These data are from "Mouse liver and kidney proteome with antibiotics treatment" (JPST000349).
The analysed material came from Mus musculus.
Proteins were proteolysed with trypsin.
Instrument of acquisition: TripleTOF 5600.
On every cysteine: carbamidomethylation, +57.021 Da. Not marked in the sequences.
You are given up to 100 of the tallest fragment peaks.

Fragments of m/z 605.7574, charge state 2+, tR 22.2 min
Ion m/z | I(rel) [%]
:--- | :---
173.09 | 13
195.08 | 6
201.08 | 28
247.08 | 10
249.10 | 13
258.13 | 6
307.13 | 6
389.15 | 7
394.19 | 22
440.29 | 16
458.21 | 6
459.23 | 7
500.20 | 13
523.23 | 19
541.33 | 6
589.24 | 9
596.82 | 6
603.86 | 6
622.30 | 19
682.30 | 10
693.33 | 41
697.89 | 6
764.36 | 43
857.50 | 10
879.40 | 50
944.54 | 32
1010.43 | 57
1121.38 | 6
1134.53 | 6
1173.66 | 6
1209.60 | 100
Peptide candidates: {"AEMDAAVESCK": 0.99}
PTMs: only the fixed ones
Calculated monoisotopic mass: 1209.5006 Da
Mass error: -0.3 ppm
Cleavages seen: 7 of 10
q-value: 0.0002
Source protein: Methylmalonate-semialdehyde/malonate-semialdehyde dehydrogenase [acylating], mitochondrial (Aldh6a1, Q9EQ20)
Protein's organism: Mus musculus
Order not shown by the fragments: A1-E2, S9-K11
Ions assigned:
  394.19 y3
  523.23 y4
  589.24 b6
  622.30 y5
  693.33 y6
  764.36 y7
  879.40 y8
  1010.43 y9